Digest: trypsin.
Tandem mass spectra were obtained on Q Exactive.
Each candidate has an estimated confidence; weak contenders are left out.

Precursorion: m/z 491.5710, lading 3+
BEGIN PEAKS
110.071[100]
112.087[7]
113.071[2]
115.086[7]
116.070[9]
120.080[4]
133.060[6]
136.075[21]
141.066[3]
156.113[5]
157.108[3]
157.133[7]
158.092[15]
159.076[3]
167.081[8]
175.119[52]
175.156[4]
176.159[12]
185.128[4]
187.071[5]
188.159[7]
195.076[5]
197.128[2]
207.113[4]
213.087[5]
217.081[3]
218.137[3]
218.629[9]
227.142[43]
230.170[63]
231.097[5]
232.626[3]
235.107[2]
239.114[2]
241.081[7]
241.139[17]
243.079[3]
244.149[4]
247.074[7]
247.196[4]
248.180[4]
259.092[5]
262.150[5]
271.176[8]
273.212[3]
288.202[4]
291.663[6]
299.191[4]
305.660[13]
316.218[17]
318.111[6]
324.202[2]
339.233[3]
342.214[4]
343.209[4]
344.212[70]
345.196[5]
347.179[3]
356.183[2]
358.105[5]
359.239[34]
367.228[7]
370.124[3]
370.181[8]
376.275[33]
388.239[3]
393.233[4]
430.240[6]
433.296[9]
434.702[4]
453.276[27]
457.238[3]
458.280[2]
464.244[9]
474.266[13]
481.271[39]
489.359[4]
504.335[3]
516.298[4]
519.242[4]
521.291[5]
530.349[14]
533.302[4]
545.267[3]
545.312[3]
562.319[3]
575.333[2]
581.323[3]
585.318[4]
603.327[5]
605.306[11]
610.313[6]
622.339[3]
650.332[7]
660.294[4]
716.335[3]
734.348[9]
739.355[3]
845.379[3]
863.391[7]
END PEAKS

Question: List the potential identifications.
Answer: (+229.16)-NHEEEMN(+0.98)ALR - 0.99

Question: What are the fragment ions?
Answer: 175.119 [y1+ +R], 288.202 [y2+ +L], 359.239 [y3+ +A], 474.266 [y4+ +N(+0.98)], 605.306 [y5+ +M], 734.348 [y6+ +E], 863.391 [y7+ +E], 344.212 [b1+ +(+229.16)-N], 481.271 [b2+ +H], 241.139 [b2++], 610.313 [b3+ +E], 305.660 [b3++], 739.355 [b4+ +E], 370.181 [b4++], 434.702 [b5++ +E], 157.108 [y1-H2O+], 158.092 [y1-NH3+], 271.176 [y2-NH3+], 342.214 [y3-NH3+], 457.238 [y4-NH3+], 716.335 [y6-H2O+], 845.379 [y7-H2O+], 464.244 [b2-NH3+], 232.626 [b2-NH3++], 316.218 [a1+], 453.276 [a2+], 157.133 [int AL-CO], 159.076 [int N(+0.98)A-CO], 185.128 [int AL], 187.071 [int N(+0.98)A], 231.097 [int EE-CO], 241.081 [int EE-H2O], 247.074 [int MN(+0.98)], 259.092 [int EE], 318.111 [int MN(+0.98)A], 110.071 [immonium H], 112.087 [immonium R-NH3], 230.170 [whole tag]

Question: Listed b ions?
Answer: b1, b2, b3, b4 and b5.